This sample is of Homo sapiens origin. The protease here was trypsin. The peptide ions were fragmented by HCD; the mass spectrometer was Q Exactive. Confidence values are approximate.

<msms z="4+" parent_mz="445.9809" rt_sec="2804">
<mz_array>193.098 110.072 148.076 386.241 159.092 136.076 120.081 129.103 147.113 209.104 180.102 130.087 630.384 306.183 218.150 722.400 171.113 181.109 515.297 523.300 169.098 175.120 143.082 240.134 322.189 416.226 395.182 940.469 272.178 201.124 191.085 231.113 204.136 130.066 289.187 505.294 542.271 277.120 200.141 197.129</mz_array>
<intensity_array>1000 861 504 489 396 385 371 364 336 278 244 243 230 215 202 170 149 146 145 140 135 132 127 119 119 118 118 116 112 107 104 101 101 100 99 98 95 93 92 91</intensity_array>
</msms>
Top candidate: (cam)-YLAHWLSMAQHPAAK
Confidence: 55%
Not ruled out: YLAH(cam)WLSMAQHPAAK, 15%
The peaks do not settle the modification site.
Fragment annotation (best match): 110.072 (imm(H)), 129.103 (y1-H2O), 130.087 (y1-NH3), 136.076 (imm(Y)), 143.082 (int. AA), 147.113 (y1), 159.092 (imm(W)), 169.098 (int. PA), 181.109 (int. AH-CO), 193.098 (a1), 200.141 (y2-H2O), 201.124 (y2-NH3), 209.104 (int. AH), 218.150 (y2), 240.134 (int. PAA), 289.187 (y3), 306.183 (a2), 322.189 (int. LAH), 386.241 (y4), 395.182 (int. AHW), 523.300 (y5), 542.271 (b4), 722.400 (y7), 940.469 (y9)